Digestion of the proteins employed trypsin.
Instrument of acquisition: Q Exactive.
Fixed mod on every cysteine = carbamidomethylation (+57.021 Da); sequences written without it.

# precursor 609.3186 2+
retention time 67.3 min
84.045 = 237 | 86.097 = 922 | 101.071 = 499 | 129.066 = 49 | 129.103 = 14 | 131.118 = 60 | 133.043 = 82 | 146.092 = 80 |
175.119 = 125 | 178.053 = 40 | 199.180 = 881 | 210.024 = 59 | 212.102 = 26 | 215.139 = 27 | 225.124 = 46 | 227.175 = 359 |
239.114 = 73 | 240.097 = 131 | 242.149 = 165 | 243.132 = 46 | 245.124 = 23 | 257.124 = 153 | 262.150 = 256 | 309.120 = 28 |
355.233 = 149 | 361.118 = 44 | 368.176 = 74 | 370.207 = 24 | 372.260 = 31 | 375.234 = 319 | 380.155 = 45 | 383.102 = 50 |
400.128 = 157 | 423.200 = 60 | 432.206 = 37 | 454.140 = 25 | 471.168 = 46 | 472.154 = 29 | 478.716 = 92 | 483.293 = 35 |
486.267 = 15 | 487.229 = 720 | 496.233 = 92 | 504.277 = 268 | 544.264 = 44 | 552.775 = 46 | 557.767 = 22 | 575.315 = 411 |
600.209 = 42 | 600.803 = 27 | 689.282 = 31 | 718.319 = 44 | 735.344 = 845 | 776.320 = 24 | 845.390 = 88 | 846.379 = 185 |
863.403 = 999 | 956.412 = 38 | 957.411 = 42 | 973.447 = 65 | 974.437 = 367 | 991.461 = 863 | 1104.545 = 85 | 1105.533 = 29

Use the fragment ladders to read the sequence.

With m/z 609.3186 and charge 2+, the precursor has a neutral mass of 1216.623 Da.

y-ion ladder, read starting at the C-terminus, from H2O plus a proton (19.018):
y1 175.119: +156.101 = R
y2 262.150: +87.031 = S
y3 375.234: +113.084 = L/I
y4 504.277: +129.043 = E
y5 575.315: +71.038 = A
y6 735.344: +160.029 = C(+57.02)
y7 863.403: +128.059 = Q
y8 991.461: +128.058 = Q
y9 1104.545: +113.084 = L/I
Subtracting the last y ion from MH+: 113.08 = L/I

b series (read from the N-terminus; start 1.007, a proton):
b2 227.175: +226.168 = possibly L/I + L/I
b3 355.233: +128.058 = Q
b4 483.293: +128.060 = Q

Calculated mass 1216.623 Da; matched peptide LLQQCAELSR. The mass differences alone cannot distinguish L from I.

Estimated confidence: firm
Labelled peaks:
175.119: y1
262.150: y2
375.234: y3
504.277: y4
575.315: y5
735.344: y6
368.176: y6^2
863.403: y7
432.206: y7^2
991.461: y8
496.233: y8^2
1104.545: y9
552.775: y9^2
227.175: b2
355.233: b3
483.293: b4
245.124: y2-NH3
486.267: y4-H2O
718.319: y6-NH3
845.390: y7-H2O
846.379: y7-NH3
423.200: y7-H2O^2
973.447: y8-H2O
974.437: y8-NH3
487.229: y8-H2O^2
544.264: y9-NH3^2
199.180: a2
600.803: precursor-NH3^2
215.139: internal EL-CO
225.124: internal EL-H2O
242.149: internal LQ
243.132: internal EL
257.124: internal QQ
361.118: internal CAE
370.207: internal LQQ
84.045: Imm-E-H2O
86.097: Imm-L/I
101.071: Imm-Q
133.043: Imm-C(cam)